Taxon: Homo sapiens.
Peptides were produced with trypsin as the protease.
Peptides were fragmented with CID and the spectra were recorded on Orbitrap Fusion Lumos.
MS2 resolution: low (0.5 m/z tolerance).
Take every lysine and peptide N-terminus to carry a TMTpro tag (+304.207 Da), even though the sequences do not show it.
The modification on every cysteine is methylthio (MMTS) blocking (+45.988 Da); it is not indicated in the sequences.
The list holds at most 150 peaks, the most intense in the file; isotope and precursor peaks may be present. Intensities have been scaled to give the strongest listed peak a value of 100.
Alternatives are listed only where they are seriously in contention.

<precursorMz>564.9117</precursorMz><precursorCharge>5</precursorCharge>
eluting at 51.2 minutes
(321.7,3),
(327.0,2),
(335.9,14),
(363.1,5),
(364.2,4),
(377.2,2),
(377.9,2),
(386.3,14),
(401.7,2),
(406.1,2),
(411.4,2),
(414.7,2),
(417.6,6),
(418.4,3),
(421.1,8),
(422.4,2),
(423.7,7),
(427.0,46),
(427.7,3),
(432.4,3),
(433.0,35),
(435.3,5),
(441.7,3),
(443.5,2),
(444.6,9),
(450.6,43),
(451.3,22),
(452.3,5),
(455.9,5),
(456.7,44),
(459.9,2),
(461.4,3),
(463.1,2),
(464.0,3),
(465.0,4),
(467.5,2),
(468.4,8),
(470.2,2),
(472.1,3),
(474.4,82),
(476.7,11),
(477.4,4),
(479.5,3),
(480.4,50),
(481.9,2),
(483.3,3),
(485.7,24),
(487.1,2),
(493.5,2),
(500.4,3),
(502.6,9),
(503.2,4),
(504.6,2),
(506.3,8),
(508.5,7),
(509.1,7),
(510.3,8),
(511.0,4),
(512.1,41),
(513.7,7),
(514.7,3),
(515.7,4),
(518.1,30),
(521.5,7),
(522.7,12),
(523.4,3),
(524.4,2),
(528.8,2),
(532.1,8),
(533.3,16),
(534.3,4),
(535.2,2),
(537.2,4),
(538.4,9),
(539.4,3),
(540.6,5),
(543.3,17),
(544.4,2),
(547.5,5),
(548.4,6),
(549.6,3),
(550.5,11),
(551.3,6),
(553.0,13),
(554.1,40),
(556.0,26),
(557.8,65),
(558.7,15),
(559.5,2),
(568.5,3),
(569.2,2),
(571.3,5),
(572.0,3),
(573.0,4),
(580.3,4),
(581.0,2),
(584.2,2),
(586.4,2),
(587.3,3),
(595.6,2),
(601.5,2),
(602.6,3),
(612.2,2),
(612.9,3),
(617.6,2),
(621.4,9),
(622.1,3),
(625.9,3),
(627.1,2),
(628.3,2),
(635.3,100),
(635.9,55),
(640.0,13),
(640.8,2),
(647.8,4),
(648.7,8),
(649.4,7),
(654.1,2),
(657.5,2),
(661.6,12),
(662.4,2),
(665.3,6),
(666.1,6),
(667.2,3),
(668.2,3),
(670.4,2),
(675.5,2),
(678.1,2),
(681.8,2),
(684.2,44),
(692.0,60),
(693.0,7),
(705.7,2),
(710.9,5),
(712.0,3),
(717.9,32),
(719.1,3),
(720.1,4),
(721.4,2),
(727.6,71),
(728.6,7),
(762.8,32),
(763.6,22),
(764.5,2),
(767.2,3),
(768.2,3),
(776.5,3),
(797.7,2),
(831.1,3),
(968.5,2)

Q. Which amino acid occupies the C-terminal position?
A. Lysine, written K.

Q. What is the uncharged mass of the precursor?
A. M = (m/z − 1.00728) × 5 = 2819.522 Da.

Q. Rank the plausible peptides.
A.
- IDHTGFSPHAAIYSTRPDVK (99%)

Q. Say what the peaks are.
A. 635.3 b(15)^3 or y(8)^2; 727.6 y(10)^2; 692.0 y(9)^2; 480.4 b(11)^3; 456.7 b(10)^3; 684.2 b(10)^2 or y(16)^3; 554.1 y(7)^2; 762.8 y(11)^2 or y(4); 717.9 y(17)^3; 518.1 b(12)^3; 451.3 y(1); 533.3 b(2); 386.3 b(4)^2; 335.9 b(3)^2; 550.5 y(2); 532.1 b(7)^2; 452.3 y(1)+i; 534.3 b(2)+i; 670.4 b(3)

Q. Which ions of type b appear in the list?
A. b2, b3, b4, b7, b10, b11 and b12.

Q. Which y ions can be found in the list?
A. y1, y2, y7, y9, y10 and y17.